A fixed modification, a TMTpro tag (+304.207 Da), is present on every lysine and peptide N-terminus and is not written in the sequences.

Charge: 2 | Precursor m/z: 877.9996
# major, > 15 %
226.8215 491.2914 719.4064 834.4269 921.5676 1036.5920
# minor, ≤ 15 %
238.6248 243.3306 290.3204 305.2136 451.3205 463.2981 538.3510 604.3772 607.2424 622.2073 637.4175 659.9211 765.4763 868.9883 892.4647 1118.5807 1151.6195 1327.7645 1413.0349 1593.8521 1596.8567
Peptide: WIDN(deam)GVQVSK, probability 0.99
Mods: deamidation on N4
Chemical formula: C67[13C]14H129N15[15N]4O23
Calculated mass: 1753.9860 Da
Precursor error: -0.8 ppm
Explained intensity: 53%
Neutral mass: 1753.985 Da
Explained peaks: {"305.2136": "cleaved tag", "451.3205": "y1", "463.2981": "a1", "491.2914": "b1", "538.3510": "y2", "604.3772": "b2", "637.4175": "y3", "719.4064": "b3", "765.4763": "y4", "834.4269": "b4", "868.9883": "prec-H2O++", "921.5676": "y6", "1036.5920": "y7", "1118.5807": "b7", "1151.6195": "y8"}

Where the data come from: Proteins were proteolysed with trypsin. Instrument for these spectra: Orbitrap Fusion Lumos.